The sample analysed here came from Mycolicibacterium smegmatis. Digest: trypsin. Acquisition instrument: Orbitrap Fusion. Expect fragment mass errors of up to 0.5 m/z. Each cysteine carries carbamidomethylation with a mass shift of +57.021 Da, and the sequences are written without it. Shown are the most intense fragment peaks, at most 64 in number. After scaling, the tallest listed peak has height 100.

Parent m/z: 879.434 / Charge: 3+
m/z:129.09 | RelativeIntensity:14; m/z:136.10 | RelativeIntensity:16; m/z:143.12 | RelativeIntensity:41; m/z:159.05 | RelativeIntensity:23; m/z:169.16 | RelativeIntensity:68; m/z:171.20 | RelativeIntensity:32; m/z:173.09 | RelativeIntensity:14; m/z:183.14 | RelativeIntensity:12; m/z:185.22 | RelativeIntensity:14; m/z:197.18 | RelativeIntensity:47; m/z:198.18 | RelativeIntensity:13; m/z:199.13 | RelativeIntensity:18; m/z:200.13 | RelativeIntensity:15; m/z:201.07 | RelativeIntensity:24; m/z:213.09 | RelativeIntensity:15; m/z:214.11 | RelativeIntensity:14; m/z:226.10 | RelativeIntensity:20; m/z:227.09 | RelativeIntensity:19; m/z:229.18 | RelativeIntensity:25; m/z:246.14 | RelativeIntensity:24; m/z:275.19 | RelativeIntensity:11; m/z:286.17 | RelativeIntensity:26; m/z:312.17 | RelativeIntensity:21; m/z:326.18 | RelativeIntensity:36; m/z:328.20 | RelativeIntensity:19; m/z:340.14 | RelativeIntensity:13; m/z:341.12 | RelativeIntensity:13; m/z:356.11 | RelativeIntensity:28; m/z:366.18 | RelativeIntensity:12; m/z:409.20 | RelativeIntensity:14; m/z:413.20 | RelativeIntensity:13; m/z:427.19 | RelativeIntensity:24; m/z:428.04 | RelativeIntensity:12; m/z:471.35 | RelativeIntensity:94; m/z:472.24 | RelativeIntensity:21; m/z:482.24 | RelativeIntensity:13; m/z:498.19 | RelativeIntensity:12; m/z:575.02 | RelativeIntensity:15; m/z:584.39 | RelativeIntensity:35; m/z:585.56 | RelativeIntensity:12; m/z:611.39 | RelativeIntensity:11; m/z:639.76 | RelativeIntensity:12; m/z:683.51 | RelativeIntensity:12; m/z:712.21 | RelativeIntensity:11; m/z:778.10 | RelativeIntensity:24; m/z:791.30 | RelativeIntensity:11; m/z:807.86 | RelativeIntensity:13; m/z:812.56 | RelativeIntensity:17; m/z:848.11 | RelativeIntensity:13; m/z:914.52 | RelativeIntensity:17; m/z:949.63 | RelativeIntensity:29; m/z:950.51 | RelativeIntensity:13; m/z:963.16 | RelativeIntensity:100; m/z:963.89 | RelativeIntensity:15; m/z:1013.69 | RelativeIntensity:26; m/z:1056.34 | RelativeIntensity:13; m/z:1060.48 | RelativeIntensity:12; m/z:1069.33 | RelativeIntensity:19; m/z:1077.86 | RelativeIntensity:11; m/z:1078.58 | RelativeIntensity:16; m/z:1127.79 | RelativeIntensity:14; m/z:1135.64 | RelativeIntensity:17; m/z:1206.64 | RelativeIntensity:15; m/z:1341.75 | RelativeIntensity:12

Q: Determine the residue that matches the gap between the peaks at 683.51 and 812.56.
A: Between the peaks lies a gap of 129.05, matching glutamate (E), for which the residue mass is 129.04.

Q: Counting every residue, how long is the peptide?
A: 23 amino acid residues.

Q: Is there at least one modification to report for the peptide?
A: No, nothing to report.

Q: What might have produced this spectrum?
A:
- GLDPVETPEEYEAAWHEVLPQVK (firm)

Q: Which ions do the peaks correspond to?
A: 136.10: immonium Y; 143.12: a2; 159.05: immonium W; 171.20: b2; 229.18: y2-17; 246.14: y2; 286.17: b3; 471.35: y4; 472.24: y4 iso1; 482.24: b5; 584.39: y5; 585.56: y5 iso1; 611.39: b6; 683.51: y6; 812.56: y7; 914.52: y15^2+; 949.63: y8; 950.51: y8 iso1; 963.16: y16^2+; 1013.69: y17^2+; 1127.79: y19^2+; 1135.64: y9; 1206.64: y10

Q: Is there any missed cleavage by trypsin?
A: No, none.